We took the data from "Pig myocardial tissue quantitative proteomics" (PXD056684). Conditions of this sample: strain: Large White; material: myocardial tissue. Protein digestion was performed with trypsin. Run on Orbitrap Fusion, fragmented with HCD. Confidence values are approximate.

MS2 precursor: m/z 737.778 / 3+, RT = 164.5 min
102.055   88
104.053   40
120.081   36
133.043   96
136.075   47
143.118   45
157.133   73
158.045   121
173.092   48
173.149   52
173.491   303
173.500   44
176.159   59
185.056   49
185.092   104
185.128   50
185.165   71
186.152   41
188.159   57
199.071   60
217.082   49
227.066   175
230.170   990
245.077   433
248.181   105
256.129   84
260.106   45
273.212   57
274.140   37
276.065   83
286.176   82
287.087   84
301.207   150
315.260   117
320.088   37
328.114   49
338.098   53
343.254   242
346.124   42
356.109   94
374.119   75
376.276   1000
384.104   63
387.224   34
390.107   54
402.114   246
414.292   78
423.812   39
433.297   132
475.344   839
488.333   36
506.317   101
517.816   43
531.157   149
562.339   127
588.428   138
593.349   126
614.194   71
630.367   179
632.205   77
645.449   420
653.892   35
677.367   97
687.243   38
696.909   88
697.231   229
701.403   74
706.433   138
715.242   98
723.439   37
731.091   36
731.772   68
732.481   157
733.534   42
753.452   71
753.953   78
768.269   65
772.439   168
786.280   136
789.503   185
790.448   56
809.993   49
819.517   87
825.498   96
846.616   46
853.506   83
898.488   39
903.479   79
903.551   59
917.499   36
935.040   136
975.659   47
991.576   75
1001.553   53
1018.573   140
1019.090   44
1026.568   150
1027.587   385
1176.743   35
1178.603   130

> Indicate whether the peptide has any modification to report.
Yes. Modification list: a TMT 6/10/11-plex tag on the N-terminus, a TMT 6/10/11-plex tag on K10 and a TMT 6/10/11-plex tag on K14.

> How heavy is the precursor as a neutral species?
2210.312 Da. Working: subtract the proton mass 1.00728 from the m/z, then multiply by 3.

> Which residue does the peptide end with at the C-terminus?
Lysine (K).

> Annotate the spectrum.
[(102.055, "immonium E"), (136.075, "immonium Y"), (230.170, "tag ion"), (315.260, "a1"), (343.254, "b1"), (376.276, "y1"), (433.297, "y2"), (506.317, "b2"), (517.816, "y5++"), (562.339, "y3"), (593.349, "b3"), (677.367, "y4"), (696.909, "y9++"), (706.433, "b4"), (731.772, "precursor-H2O+++"), (753.452, "y10++"), (753.953, "y10++ isotope"), (809.993, "y11++"), (819.517, "b5"), (825.498, "b11++"), (853.506, "y12++"), (935.040, "y13++")]

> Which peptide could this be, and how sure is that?
(tmt)-LYSILGSTLK(tmt)DEGK(tmt)
Assignment confidence: 99%
Another precursor seems to contribute: (tmt)-AITDAAMMAEELK(tmt)K(tmt)/3 at m/z 737.09, with b2 414.292, b4 630.367, b5 701.403, y2 733.534, b6 772.439, y3 846.616, b7 903.479, y4 975.659